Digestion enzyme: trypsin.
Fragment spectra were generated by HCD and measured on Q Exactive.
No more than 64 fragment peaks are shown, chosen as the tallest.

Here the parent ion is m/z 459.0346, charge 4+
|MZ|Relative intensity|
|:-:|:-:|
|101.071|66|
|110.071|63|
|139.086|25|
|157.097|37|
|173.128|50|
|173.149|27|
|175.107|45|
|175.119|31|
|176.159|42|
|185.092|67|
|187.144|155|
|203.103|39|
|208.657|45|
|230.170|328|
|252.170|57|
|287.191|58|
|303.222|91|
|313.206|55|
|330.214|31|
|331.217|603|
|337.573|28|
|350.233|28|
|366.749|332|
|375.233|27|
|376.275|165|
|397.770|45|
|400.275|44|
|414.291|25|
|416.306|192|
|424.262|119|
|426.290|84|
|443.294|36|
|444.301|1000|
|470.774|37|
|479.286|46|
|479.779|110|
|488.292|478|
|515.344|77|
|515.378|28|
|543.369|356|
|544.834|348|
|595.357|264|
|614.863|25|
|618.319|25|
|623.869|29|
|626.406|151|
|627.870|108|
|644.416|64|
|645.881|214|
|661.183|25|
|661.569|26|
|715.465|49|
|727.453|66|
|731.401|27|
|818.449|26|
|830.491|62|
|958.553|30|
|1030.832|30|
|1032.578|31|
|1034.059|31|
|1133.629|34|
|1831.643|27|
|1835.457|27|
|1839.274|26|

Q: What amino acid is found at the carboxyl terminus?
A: Lysine, symbol K.

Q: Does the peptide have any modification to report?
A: Yes; a TMT 6/10/11-plex tag on the N-terminus and a TMT 6/10/11-plex tag on K12.

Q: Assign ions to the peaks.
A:
b2	444.30
b1	331.22
y6²⁺	488.29
b3	543.37
y7²⁺	544.83
y4²⁺	366.75
cleaved tag	230.17
y8²⁺	595.36
y9²⁺	645.88
a2	416.31
y1	376.28
b4-H2O	626.41
y5²⁺	424.26
y6-NH3²⁺	479.78
a1	303.22
b2-H2O	426.29
y2-NH3	515.34
int(TT-H2O)	185.09
Q immonium	101.07
b5-H2O	727.45
b4	644.42
y5-NH3	830.49
y4-NH3	715.47
y6-H2O²⁺	479.29
int(TT-CO)	175.11
int(TT)	203.10
y6-NH3	958.55
a3	515.38

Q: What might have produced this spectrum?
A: [TMT6plex]-TIVTTLQDSIRK[TMT6plex] [99%]

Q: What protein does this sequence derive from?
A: Thrombospondin-1 (Thbs1, P35441), residues 289 to 300.

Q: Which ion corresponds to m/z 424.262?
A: m/z 424.262 = y5²⁺; the last 5 residues (DSIRK), charge 2+.